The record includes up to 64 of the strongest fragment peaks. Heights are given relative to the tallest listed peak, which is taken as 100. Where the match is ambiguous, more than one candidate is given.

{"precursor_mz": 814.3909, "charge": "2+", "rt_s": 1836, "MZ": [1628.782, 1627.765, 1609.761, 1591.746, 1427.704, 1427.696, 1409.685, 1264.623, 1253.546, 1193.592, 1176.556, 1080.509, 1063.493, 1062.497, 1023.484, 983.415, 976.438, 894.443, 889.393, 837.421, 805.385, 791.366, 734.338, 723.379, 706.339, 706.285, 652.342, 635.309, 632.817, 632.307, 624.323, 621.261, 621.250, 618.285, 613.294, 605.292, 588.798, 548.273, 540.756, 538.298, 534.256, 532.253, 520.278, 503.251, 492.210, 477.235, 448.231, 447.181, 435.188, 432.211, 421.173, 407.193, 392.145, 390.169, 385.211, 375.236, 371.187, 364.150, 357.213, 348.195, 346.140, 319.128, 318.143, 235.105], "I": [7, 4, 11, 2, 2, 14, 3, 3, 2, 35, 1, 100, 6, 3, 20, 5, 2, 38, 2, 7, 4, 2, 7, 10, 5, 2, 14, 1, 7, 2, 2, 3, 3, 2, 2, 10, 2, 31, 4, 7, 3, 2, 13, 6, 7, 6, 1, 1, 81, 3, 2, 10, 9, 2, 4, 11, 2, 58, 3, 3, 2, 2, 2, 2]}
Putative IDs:
  AEYAIGEGNANYSIR	0.99
PTMs: none; Calculated monoisotopic mass: 1626.7638 Da; Precursor mass error: +2.1 ppm; Share of listed intensity explained: 84%; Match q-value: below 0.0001; Protein match: TonB-dependent receptor (CCNA_03249, A0A0H3CBW4); Location: 98-112; Residues whose order the peaks leave open: A1-E2, S13-R15
Labelled peaks: 346.140 -> b3-H2O, 348.195 -> int. YAI, 364.150 -> b3, 375.236 -> y3, 407.193 -> a4, 435.188 -> b4, 477.235 -> int. EYAI, 520.278 -> a5, 538.298 -> y4, 540.756 -> y10++, 548.273 -> b5, 605.292 -> b6, 632.817 -> y12++, 635.309 -> y5-NH3, 652.342 -> y5, 706.339 -> a7, 723.379 -> y6, 734.338 -> b7, 791.366 -> b8, 805.385 -> p-H2O++, 837.421 -> y7, 894.443 -> y8, 976.438 -> b10, 1023.484 -> y9, 1062.497 -> y10-H2O, 1063.493 -> y10-NH3, 1080.509 -> y10, 1176.556 -> y11-NH3, 1193.592 -> y11, 1253.546 -> b12, 1264.623 -> y12, 1409.685 -> y13-H2O, 1427.696 -> y13, 1627.765 -> p

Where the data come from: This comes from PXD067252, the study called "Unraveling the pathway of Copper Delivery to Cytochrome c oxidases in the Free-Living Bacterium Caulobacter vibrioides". Derived from Caulobacter vibrioides NA1000. Enzymatic digestion was performed using trypsin. Instrument: timsTOF Pro.